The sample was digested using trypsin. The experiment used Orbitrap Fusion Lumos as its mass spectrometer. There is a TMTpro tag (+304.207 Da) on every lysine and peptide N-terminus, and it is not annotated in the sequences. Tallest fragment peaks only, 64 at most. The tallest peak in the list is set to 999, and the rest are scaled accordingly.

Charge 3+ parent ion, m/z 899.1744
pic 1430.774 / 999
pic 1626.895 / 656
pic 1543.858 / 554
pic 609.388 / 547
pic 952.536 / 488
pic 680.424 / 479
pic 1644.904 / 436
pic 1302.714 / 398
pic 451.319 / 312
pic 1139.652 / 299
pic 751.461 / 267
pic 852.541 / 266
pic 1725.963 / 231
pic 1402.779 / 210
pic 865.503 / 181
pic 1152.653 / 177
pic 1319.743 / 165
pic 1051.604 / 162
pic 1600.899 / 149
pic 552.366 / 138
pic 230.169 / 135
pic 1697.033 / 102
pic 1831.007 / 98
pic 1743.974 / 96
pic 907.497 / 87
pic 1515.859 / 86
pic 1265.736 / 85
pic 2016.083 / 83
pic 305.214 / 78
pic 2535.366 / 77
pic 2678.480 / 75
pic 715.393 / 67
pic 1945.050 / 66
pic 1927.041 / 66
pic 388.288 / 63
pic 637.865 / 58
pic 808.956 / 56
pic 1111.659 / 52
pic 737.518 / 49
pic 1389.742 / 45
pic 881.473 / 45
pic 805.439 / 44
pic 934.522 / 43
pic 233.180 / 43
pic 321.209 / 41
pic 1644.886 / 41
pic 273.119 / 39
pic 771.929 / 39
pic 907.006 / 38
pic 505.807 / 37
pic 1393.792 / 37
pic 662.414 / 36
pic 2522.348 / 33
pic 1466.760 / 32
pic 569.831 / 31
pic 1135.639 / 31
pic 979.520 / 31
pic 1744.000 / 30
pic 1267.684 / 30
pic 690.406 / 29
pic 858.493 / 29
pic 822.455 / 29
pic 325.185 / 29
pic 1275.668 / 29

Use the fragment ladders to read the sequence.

In neutral form, the 3+ precursor at m/z 899.1744 has a mass of 2694.501 Da.

The y series is read from the C-terminus and starts from water plus a proton (19.018):
y1 451.319: +432.301 = K(+304.21)
y2 552.366: +101.047 = T
y3 609.388: +57.022 = G
y4 680.424: +71.036 = A
y5 751.461: +71.037 = A
y6 865.503: +114.042 = N
y7 952.536: +87.033 = S
y8 1051.604: +99.068 = V
y9 1152.653: +101.049 = T
y10 1265.736: +113.083 = L/I
y11 1393.792: +128.056 = Q
Remaining mass between the last y ion and MH+: 1301.72 = an unresolved gap

b series, N-terminal end first, starting from the mass of a proton (1.007):
b1 737.518: +736.511 = K(+304.21) with the terminal +304.21
b2 852.541: +115.023 = D
b 1139.652: +287.111 = maybe T + W; order not shown
b 1302.714: +163.062 = Y
b 1430.774: +128.060 = Q
b 1543.858: +113.084 = L/I
b 1644.904: +101.046 = T
b 1743.974: +99.070 = V
b 1831.007: +87.033 = S
b 1945.050: +114.043 = N
b 2016.083: +71.033 = A

So far the sequence reads KD[287.111]YQLTVSNAAGTK, with masses in place of the unread parts. Each L may be isoleucine.

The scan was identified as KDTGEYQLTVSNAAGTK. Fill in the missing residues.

287.111 = TGE (calculated 287.112)
Total: 2694.501 Da calculated, 2694.501 Da from the precursor.

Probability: 99%
Peak annotations: b7 (1430.774); b9-H2O (1626.895); b8 (1543.858); y3 (609.388); y7 (952.536); y4 (680.424); b9 (1644.904); b6 (1302.714); y1 (451.319); b5 (1139.652); y5 (751.461); b2 (852.541); b10-H2O (1725.963); a7 (1402.779); y6 (865.503); y9 (1152.653); y8 (1051.604); y2 (552.366); b11 (1831.007); b10 (1743.974); b11-NH3²⁺ (907.497); a8 (1515.859); y10 (1265.736); b13 (2016.083); intact tag (305.214); b12 (1945.050); b12-H2O (1927.041); a5 (1111.659); b1 (737.518); y7-H2O (934.522); internal SNA (273.119); b11-H2O²⁺ (907.006); b4²⁺ (505.807); y11 (1393.792); y4-H2O (662.414)